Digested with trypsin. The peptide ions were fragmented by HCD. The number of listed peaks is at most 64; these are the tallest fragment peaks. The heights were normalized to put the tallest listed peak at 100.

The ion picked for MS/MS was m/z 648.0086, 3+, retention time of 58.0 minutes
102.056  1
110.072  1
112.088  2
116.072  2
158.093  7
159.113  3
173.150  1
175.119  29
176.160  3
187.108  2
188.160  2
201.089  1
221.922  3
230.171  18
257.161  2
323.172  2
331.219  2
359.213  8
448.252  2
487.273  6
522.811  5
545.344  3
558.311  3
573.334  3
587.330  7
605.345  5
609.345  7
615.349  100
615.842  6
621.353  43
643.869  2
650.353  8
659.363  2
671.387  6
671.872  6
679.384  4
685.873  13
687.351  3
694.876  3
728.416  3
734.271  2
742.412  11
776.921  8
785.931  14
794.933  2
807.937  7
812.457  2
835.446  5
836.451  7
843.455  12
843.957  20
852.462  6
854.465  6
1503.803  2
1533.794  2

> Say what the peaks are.
175.119: y1
545.344: y5
359.213: b1
487.273: b2
558.311: b3
687.351: b4
522.811: b5²⁺
587.330: b6²⁺
615.842: b7²⁺
158.093: y1-NH3
257.161: y2-NH3
671.387: y7-H3PO4
643.869: y10-H3PO4²⁺
679.384: y11-H3PO4²⁺
650.353: b8-H3PO4²⁺
685.873: b9-H3PO4²⁺
742.412: b10-H3PO4²⁺
785.931: b11-H3PO4²⁺
331.219: a1
615.349: prec-H3PO4³⁺
159.113: internal SV-CO
187.108: internal SV
201.089: internal AE
102.056: immonium E
112.088: immonium R-NH3
230.171: cleaved tag

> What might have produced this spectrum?
(tmt)-EQAEK(tmt)EGS(ph)ALSVR [98%]

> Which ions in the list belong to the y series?
y1 and y5.

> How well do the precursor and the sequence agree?
We calculate m/z 648.0064, so the error is +3.4 ppm.

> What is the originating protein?
ATP-sensitive inward rectifier potassium channel 10 (Kcnj10, Q9JM63), residues 363 to 375.

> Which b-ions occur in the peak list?
b1, b2, b3, b4, b5, b6 and b7.